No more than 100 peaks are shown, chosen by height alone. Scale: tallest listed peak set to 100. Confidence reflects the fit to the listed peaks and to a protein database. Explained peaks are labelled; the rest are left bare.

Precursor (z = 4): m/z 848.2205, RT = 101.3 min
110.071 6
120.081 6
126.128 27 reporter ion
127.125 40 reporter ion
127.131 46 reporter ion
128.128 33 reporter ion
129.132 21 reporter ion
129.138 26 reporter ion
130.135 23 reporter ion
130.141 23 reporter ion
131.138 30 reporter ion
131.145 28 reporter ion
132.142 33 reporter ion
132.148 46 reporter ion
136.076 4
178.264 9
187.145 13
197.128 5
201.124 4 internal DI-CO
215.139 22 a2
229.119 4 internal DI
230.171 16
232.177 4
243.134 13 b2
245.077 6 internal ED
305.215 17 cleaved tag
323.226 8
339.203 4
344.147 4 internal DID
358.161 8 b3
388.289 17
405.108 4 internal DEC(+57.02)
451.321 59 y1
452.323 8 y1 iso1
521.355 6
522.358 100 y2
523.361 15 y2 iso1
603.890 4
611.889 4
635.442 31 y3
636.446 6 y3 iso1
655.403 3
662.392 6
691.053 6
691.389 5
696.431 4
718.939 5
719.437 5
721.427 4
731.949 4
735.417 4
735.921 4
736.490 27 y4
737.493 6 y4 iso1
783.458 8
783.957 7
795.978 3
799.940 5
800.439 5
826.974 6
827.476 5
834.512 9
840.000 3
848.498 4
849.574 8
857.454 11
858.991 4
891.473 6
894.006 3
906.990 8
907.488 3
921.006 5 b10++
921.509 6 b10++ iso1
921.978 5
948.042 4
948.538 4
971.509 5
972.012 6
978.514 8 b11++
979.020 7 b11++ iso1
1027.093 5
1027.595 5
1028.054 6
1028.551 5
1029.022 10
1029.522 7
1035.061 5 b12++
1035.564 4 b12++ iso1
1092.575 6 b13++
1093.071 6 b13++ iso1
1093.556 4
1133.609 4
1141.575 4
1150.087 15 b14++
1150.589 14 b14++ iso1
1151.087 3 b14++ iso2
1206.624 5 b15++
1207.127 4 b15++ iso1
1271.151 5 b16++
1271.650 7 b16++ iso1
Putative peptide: LEDEC(+57.02)SELK(+304.21)K(+304.21)DIDDLELTLAK(+304.21)
Match confidence: 0.99
Elemental formula: C129[13C]21H252N28[15N]6O50S
Calculated monoisotopic mass: 3388.8469 Da
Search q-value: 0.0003

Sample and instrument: organism=Mus musculus. Recorded for this sample: material: heart. Digestion protease: trypsin. The instrument in this experiment was Orbitrap Fusion Lumos; ions were fragmented by HCD.